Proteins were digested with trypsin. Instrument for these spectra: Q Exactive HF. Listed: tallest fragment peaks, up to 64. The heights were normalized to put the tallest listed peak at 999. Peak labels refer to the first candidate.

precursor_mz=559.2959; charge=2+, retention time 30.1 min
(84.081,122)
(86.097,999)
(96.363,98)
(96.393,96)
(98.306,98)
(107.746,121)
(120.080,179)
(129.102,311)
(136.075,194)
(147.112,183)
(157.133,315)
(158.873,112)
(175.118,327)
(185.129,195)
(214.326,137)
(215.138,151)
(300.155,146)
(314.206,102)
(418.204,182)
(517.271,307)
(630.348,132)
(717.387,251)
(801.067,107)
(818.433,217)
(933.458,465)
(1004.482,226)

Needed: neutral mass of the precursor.
With 1.00728 as the proton mass, (m/z − 1.00728) × 2 = 1116.577 Da.

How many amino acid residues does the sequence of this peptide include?
Its length is 11 residues.

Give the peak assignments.
imm(L/I) (86.097); y9 (933.458); y1 (175.118); a2 (157.133); y5 (517.271); y7 (717.387); y8 (818.433); b2 (185.129); y4 (418.204); b3 (300.155); y6 (630.348)

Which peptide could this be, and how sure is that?
LADTSLVGGER
Match confidence: very strong, 99%

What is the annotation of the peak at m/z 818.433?
The ion at m/z 818.433 is y8, corresponding to the last 8 residues (TSLVGGER), charge 1+.

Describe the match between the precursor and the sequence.
The error is -0.2 ppm, given a calculated m/z of 559.2960.

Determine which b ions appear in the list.
b2 and b3.

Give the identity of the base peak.
Peak at m/z 86.097, assigned imm(L/I): the immonium ion of leucine or isoleucine.